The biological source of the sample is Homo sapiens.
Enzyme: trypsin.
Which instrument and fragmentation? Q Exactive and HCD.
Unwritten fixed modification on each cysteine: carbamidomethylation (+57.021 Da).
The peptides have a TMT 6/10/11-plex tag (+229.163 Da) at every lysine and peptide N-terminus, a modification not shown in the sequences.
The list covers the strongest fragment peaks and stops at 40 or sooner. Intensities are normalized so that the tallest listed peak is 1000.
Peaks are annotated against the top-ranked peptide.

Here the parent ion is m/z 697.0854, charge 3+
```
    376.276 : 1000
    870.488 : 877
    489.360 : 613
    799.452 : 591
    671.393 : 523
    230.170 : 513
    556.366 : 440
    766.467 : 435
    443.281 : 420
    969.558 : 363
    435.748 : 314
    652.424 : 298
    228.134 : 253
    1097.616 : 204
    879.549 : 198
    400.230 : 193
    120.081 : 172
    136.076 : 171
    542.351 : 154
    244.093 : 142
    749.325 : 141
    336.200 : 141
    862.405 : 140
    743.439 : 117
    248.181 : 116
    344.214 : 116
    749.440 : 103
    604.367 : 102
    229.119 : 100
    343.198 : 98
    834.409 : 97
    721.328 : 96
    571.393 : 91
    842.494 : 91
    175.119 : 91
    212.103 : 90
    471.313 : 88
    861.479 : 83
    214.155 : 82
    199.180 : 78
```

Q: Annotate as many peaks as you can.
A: y1 +K = 376.28; y2 +I = 489.36; y3 +Y = 652.42; y4 +N = 766.47; y5 +I = 879.55; b1 +N = 344.21; b2 +V = 443.28; b3 +L = 556.37; b4 +D = 671.39; b5 +Q = 799.45; b6 +A = 870.49; b7 +V = 969.56; b8 +Q = 1097.62; y4-NH3 = 749.44; a6 = 842.49; VQ internal = 228.13; LD internal = 229.12; DQ internal = 244.09; imm. Y = 136.08; whole tag = 230.17

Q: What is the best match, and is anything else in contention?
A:
1. NVLDQAVQIINYIK (confidence 99%)

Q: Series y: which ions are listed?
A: y1, y2, y3, y4 and y5.

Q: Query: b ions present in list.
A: b1, b2, b3, b4, b5, b6, b7 and b8.

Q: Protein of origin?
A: Zinc finger BED domain-containing protein 5 (ZBED5, Q49AG3), residues 390 to 403.